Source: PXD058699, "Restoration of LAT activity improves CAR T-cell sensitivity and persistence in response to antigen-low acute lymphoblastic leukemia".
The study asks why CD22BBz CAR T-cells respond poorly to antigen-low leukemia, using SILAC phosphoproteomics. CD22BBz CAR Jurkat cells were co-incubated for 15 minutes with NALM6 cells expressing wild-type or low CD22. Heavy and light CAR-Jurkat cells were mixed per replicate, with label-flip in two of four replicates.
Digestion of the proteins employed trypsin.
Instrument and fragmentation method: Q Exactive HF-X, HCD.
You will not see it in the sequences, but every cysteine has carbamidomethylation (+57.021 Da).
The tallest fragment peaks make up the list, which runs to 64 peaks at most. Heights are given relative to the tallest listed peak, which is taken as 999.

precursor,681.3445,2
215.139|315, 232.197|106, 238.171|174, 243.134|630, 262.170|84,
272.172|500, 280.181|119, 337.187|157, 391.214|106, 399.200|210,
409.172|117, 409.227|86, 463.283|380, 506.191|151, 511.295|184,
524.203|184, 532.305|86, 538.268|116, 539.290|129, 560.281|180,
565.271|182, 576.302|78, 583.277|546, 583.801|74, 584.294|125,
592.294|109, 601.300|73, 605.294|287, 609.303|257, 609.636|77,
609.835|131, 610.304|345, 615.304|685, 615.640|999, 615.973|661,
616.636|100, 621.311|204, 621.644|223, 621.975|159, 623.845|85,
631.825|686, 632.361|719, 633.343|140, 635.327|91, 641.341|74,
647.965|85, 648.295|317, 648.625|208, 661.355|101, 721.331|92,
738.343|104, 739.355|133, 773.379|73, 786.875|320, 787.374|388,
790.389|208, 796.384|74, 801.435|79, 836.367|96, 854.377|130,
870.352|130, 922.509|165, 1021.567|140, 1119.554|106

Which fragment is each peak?
ion	m/z
y2 +SK(+4.03)	238.171
y4 +PQ	463.283
y9	1119.554
y9 2+	560.281
b2 +IE	243.134
y5-H3PO4	532.305
y7-H3PO4	790.389
y7-H2O	870.352
y8-H3PO4	922.509
y9-H3PO4 2+	511.295
b7-H3PO4	801.435
a2	215.139
p-H3PO4 2+	632.361
int. K(+4.03)EE	391.214

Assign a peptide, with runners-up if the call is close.
IEVK(+4.03)EES(+79.97)PQSK(+4.03)
Assignment confidence: very high, 99%
Could also be: none in contention